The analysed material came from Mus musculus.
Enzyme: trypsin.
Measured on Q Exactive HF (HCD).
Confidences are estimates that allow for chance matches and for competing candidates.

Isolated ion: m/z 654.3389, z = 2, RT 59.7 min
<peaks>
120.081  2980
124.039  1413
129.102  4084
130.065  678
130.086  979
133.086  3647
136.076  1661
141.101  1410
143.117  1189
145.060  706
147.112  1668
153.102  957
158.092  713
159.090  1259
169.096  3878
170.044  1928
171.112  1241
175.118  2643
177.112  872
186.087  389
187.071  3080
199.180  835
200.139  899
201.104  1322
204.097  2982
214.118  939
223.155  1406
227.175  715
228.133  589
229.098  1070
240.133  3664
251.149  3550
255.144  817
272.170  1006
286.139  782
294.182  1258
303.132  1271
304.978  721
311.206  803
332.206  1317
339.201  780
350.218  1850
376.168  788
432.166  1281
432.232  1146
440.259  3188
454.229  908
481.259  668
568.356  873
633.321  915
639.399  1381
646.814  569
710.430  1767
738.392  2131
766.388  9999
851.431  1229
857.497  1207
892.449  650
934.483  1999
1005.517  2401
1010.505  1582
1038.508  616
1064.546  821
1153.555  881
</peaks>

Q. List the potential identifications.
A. HLVMGDIPAAVNA
Certainty: 0.99

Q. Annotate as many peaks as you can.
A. y2-H2O (186.087), y2-NH3 (187.071), y2 (204.097), a2 (223.155), internal PAA (240.133), b2 (251.149), y3-NH3 (286.139), b3-H2O (332.206), internal PAAV (339.201), b3 (350.218), b4 (481.259), a7 (738.392), b7 (766.388), b9 (934.483), b10 (1005.517)

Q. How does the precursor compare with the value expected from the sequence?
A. A theoretical m/z of 654.3425 puts the error at -5.4 ppm.

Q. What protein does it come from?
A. Nuclear autoantigenic sperm protein (Nasp, Q99MD9), residues 53 to 65.

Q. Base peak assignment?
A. The ion b7 gives the peak at m/z 766.388; it corresponds to the first 7 residues (HLVMGDI), charge 1+.

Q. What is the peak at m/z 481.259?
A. That's b4 at m/z 481.259, in other words the first 4 residues (HLVM), charge 1+.